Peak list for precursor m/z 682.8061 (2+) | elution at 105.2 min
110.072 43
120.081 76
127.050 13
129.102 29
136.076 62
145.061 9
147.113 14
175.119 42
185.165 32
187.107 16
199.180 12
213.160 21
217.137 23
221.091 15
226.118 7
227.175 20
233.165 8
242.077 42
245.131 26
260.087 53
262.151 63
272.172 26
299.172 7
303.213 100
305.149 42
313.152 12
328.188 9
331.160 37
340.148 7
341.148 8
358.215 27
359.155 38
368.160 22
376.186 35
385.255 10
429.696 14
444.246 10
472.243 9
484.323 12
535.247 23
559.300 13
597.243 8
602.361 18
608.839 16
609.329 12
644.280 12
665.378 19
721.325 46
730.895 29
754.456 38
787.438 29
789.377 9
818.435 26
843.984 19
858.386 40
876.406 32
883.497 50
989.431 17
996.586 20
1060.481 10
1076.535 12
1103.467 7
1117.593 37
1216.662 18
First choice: [+27.9949]-IYAMHWGTDSR, 85% / anything else, 15%
Formula: C60H85N17O18S; Calculated mass: 1363.5979 Da; Precursor error: -0.2 ppm; Backbone bonds with an ion: 7 of 10; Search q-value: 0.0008; Stretches of unproven order: I1-Y2, G7-D9
Explained peaks: imm H 110.072 | imm Y 136.076 | y1 175.119 | y2 262.151 | b2 305.149 | b3 376.186 | y7++ 429.696 | y5 535.247 | b5 644.280 | y6 721.325 | y7 858.386 | y8 989.431 | b9 1103.467

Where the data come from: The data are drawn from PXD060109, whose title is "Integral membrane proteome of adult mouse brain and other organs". This one is from Mus musculus. Sample details: genotype: wild type; material: forebrain; extract: integral membrane fraction (carbonate-extracted); time: adult. Proteolysis: trypsin.